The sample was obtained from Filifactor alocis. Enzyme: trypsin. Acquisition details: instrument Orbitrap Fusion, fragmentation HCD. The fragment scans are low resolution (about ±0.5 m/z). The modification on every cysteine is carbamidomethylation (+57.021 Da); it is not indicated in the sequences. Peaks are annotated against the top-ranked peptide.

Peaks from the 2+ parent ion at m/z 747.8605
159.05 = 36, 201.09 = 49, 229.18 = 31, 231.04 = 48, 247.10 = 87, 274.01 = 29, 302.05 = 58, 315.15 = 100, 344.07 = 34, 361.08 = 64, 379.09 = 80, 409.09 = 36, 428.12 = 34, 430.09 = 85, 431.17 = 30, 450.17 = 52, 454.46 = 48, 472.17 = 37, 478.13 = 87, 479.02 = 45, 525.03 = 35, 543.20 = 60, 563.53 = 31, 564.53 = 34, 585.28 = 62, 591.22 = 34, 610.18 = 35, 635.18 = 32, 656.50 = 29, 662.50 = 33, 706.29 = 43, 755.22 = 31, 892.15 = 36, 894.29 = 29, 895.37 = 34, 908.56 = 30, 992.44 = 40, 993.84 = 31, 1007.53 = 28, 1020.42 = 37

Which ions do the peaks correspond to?
y2 +DI	247.10
b3 +YSQ	379.09
b4 +V	478.13
b5 +I	591.22
b6 +D	706.29
b8 +WQ	1020.42
b3-H2O	361.08
immonium W	159.05

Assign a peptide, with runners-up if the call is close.
YSQVIDWQIDDI (confidence 99%)

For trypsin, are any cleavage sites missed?
No missed sites.

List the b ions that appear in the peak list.
b3, b4, b5, b6 and b8.

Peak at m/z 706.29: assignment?
m/z 706.29 is labelled b6, which refers to the first 6 residues (YSQVID), charge 1+.

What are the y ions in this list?
y2.